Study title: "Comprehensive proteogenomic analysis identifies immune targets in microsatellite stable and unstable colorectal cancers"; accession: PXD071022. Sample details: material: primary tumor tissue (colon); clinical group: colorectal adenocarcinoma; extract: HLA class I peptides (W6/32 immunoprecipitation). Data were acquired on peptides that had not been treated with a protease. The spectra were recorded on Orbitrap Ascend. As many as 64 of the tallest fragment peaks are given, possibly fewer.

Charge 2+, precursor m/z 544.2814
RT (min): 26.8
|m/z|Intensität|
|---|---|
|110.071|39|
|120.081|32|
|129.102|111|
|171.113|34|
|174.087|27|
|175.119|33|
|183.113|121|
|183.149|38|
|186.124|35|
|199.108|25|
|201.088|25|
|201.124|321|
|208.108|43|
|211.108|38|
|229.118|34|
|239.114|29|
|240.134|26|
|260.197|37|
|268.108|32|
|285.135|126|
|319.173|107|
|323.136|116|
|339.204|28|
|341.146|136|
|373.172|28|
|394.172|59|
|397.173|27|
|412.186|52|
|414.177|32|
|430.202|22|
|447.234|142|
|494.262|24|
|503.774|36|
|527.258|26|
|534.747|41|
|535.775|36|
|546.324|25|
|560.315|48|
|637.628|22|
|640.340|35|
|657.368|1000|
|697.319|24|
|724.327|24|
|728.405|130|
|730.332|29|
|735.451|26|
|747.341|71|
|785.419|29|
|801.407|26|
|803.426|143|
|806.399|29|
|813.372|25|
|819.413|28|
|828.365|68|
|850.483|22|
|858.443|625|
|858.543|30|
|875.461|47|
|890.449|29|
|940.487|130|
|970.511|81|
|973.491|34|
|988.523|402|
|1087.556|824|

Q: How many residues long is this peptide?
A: 9 residues in total.

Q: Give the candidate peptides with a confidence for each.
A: FHEQTGQKL
Est. probability: 99%

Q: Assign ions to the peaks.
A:
260.197	y_2
546.324	y_5
803.426	y_7
940.487	y_8
285.135	b_2
414.177	b_3
828.365	b_7
785.419	y_7-H2O
1087.556	precursor
110.071	imm H
120.081	imm F

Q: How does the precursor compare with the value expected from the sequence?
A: m/z calculated: 544.2802. Resulting error: +2.2 ppm.